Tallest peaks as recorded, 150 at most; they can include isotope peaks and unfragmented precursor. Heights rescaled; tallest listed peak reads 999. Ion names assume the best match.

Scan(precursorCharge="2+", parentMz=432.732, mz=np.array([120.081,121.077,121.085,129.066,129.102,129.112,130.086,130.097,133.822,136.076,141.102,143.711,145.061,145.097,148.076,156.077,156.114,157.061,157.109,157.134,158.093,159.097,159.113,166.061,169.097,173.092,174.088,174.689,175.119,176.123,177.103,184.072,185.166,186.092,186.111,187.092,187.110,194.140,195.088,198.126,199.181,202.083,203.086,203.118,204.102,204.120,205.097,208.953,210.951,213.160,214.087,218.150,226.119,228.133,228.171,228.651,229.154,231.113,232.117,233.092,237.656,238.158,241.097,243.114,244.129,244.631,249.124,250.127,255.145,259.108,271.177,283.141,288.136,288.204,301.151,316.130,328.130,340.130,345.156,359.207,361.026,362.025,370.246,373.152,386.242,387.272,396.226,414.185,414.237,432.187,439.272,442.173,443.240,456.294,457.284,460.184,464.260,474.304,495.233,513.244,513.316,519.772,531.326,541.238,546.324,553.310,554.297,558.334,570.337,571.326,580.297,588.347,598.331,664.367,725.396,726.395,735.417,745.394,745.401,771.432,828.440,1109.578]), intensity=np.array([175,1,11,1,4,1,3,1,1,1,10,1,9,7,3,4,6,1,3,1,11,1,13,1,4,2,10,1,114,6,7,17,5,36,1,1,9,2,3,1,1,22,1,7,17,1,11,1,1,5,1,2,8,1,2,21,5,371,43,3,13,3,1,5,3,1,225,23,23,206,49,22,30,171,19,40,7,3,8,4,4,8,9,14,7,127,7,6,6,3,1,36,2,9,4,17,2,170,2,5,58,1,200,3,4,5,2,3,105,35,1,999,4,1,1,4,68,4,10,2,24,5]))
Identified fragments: 120.081 = Imm-F, 121.085 = Imm-F iso1, 129.112 = Imm-R, 145.061 = int GS, 157.109 = y1-H2O, 158.093 = y1-NH3, 159.097 = y1-NH3 iso1, 159.113 = int SV-CO, 169.097 = int SV-H2O, 175.119 = y1, 176.123 = y1 iso1, 177.103 = int FG-CO, 184.072 = int GGS-H2O, 185.166 = int VL-CO, 187.110 = int SV, 202.083 = int GGS, 203.086 = int GGS iso1, 205.097 = int FG, 213.160 = int VL, 226.119 = int GSV-H2O, 228.651 = y4-H2O^2, 229.154 = y4-H2O^2 iso1, 237.656 = y4^2, 238.158 = y4^2 iso1, 244.129 = int GSV, 249.124 = a2, 250.127 = a2 iso1, 259.108 = b2-H2O, 271.177 = y2-NH3, 288.204 = y2, 301.151 = int GGSV, 316.130 = b3-H2O, 359.207 = y7-H2O^2, 370.246 = y3-NH3, 373.152 = b4-H2O, 387.272 = y3, 456.294 = y4-H2O, 460.184 = b5-H2O, 474.304 = y4, 513.316 = y5-H2O, 531.326 = y5, 570.337 = y6-H2O, 571.326 = y6-NH3, 588.347 = y6, 735.417 = y7
Suggested sequence: EFGGSVLR, 0.99
Modified residues: none | Chemical formula: C38H61N11O12 | Share of listed intensity explained: 79% | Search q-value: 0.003

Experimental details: Organisms in this study: Spodoptera frugiperda and Trichoplusia ni. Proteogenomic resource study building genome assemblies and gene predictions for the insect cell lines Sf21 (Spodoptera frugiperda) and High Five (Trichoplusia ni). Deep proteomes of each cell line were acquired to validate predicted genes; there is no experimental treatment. Sample details: strain: High Five; material: cells; extract: tryptic peptides, high pH reversed-phase prefractionated; method: MaxQuant Andromeda peak list, HCD FTMS. Digested with trypsin. Note that fragments of known charge are reported as if singly charged.